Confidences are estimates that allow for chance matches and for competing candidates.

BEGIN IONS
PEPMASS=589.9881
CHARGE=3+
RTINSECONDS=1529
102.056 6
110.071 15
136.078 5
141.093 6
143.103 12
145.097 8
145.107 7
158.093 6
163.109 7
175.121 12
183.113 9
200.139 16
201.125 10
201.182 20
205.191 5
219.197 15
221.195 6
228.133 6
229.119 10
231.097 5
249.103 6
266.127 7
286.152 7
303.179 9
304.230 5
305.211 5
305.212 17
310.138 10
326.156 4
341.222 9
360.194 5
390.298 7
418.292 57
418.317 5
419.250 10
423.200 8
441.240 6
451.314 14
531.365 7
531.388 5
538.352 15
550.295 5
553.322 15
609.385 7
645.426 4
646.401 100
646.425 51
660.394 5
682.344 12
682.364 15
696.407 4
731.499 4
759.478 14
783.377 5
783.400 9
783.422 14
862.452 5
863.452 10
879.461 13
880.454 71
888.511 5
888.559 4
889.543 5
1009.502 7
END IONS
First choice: [iTRAQ8plex]-ILDIEPTEIHQR
Posterior probability: 0.99
Other contenders: n/a
Modified residues: an iTRAQ 8-plex tag on the N-terminus | Molecular formula: C71[13C]7H130N21[15N]O24 | Calculated mass: 1766.9834 Da | Precursor error: -23.1 ppm | Intensity explained: 54% | Stretches of unproven order: I9-H10
Peak identities:
646.401  b3
880.454  y7
418.292  b1
553.322  y4
682.364  y5
110.071  H immonium
759.478  b4
175.121  y1
201.125  LD-CO internal
863.452  y7-NH3
229.119  LD internal
303.179  y2
783.400  y6
423.200  y3-NH3
1009.502  y8
266.127  HQ internal
390.298  a1
286.152  y2-NH3
102.056  E immonium
158.093  y1-NH3
531.388  b2
231.097  TE internal
305.211  tag ion
888.511  b5
862.452  y7-H2O
731.499  a4

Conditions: Sample species: Arachis hypogaea. Recorded for this sample: run type: fraction series; material: shell; extract: high-pH reversed-phase peptide fraction; itraq channels: mixed treatment conditions. The sample was digested using trypsin. Instrument = TripleTOF 5600.